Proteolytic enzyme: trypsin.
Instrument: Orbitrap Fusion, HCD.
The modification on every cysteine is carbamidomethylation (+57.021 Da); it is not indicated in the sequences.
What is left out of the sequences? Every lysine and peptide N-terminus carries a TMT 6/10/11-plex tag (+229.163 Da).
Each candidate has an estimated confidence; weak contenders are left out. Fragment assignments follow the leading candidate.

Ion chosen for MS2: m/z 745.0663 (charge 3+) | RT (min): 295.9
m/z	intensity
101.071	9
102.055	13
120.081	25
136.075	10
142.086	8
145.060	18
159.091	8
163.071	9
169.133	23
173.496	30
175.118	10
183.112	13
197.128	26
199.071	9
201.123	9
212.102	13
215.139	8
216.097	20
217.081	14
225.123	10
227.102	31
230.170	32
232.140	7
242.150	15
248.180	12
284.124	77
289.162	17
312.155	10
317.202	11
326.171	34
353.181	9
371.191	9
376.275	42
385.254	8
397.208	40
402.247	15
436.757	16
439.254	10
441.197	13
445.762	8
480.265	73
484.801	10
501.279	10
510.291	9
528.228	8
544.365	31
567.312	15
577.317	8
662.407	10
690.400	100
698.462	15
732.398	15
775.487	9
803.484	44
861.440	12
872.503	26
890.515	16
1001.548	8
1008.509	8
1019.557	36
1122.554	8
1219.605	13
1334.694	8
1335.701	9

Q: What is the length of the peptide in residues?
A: A total of 19 residues.

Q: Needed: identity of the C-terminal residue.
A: Residue: serine (S).

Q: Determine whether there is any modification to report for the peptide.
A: No, there is none to report.

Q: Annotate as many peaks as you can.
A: y2 +GS 163.071 | b1 +S 317.202 | b2 +Y 480.265 | b3 +P 577.317 | b4 +L 690.400 | b5 +L 803.484 | b6 +S 890.515 | b7 +E 1019.557 | b10 +LSD 1334.694 | y2-18 145.060 | y3-18 216.097 | b6-18 872.503 | b7-18 1001.548 | a4 662.407 | a5 775.487 | int DPV 312.155 | int PVE 326.171 | int ELQ-18 353.181 | int ELQ 371.191 | int PVEL 439.254 | int DPVE 441.197 | int PVELQ 567.312 | immonium Q 101.071 | immonium E 102.055 | immonium Y 136.075 | intact tag 230.170 | b10+i 1335.701

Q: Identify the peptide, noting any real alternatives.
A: SYPLLSELSDPVELQVAGS (99%)

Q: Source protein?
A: Alpha-1-B glycoprotein (A1BG, A0A8D0P4F3), residues 493 to 511.

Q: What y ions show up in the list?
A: y2.